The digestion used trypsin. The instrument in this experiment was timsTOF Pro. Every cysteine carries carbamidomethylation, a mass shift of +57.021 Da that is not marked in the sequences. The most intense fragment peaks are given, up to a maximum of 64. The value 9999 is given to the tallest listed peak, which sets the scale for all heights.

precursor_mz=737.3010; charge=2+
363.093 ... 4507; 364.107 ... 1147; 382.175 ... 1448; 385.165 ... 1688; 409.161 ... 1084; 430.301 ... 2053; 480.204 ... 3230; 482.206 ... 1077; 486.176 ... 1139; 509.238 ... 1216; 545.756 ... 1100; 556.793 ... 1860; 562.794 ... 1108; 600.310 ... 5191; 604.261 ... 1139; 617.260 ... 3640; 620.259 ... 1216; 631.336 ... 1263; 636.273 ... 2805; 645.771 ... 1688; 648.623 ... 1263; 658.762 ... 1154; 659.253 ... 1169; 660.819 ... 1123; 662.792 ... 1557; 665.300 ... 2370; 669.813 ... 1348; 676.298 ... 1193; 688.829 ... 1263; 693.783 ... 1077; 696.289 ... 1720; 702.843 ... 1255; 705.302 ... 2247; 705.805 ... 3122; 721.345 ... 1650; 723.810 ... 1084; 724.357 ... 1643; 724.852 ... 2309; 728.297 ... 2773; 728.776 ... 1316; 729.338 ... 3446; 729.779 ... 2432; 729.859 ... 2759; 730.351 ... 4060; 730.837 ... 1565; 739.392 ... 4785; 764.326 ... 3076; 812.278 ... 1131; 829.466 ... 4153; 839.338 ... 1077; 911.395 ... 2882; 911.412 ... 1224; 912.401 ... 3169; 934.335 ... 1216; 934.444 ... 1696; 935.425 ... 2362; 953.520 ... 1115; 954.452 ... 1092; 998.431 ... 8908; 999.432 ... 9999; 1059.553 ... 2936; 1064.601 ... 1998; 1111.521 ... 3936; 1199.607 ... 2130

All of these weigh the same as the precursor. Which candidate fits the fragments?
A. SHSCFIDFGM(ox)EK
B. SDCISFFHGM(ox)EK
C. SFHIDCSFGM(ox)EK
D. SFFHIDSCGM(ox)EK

Option B.

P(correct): 0.99
Fragment annotation:
- b3, 363.093
- y4, 480.204
- y5, 617.260
- y10++, 636.273
- y11++, 693.783
- precursor-CH4SO++, 705.302
- precursor-CH4SO++ isotope, 705.805
- precursor-H2O++, 728.297
- precursor-NH3++, 728.776
- y6, 764.326
- b7-H2O, 839.338
- y7, 911.412
- y8, 998.431
- y8 isotope, 999.432
- y9, 1111.521